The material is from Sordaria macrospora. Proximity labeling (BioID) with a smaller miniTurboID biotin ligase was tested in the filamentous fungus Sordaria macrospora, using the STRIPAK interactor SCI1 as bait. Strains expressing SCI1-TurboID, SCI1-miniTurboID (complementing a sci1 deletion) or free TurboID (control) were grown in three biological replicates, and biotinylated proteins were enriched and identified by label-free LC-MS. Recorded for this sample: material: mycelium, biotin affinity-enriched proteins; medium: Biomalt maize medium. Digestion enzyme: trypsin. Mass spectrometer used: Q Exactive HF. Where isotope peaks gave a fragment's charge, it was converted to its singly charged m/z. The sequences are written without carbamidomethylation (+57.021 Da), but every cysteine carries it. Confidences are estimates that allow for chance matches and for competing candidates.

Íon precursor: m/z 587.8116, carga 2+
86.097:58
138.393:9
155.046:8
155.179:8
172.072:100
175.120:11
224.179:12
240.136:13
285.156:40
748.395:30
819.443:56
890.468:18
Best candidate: GNLAAATNSLSR, 0.90
Modifications: none; Molecular formula: C47H83N17O18; Monoisotopic mass: 1173.6102 Da; Explained intensity: 73%; Source protein: Major facilitator superfamily (MFS) profile domain-containing protein (SMACR_06024, A0A8S8ZBG8); Residues: 239-250; Precursor neutral mass: 1173.609 Da; Order taken from the database: G1-N2, A6-S11
Marked peaks:
86.097:58 <Imm-L/I>
138.393:9 <?>
155.046:8 <b2-NH3>
155.179:8 <?>
172.072:100 <b2>
175.120:11 <y1>
224.179:12 <?>
240.136:13 <?>
285.156:40 <b3>
748.395:30 <y7>
819.443:56 <?>
890.468:18 <y9>